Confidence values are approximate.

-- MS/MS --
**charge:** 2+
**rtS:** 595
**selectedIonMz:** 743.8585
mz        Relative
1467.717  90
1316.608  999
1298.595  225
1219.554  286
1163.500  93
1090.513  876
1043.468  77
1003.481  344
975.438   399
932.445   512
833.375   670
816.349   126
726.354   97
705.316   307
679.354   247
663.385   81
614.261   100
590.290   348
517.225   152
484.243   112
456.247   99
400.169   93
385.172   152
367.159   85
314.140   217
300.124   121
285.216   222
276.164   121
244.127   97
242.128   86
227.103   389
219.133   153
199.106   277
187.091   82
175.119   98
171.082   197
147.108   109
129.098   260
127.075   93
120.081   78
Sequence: GLPESAVQDGQETR
ID confidence: 99%
Elemental formula: C60H99N19O25 | Calculated monoisotopic mass: 1485.7059 Da | Precursor error: -2.4 ppm | Cleavages seen: 10 of 13 | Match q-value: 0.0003 | Residues whose order the peaks leave open: G1-L2, G10-E12
Fragment assignments:
y1: 175.119
internal-PE: 227.103
y2: 276.164
internal-PESA: 385.172
a5: 456.247
b5: 484.243
y5: 590.290
y6: 705.316
y7-NH3: 816.349
y7: 833.375
y8: 932.445
y9: 1003.481
y10: 1090.513
y11: 1219.554
y12-H2O: 1298.595
y12: 1316.608

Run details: The peptides come from proteins digested with trypsin.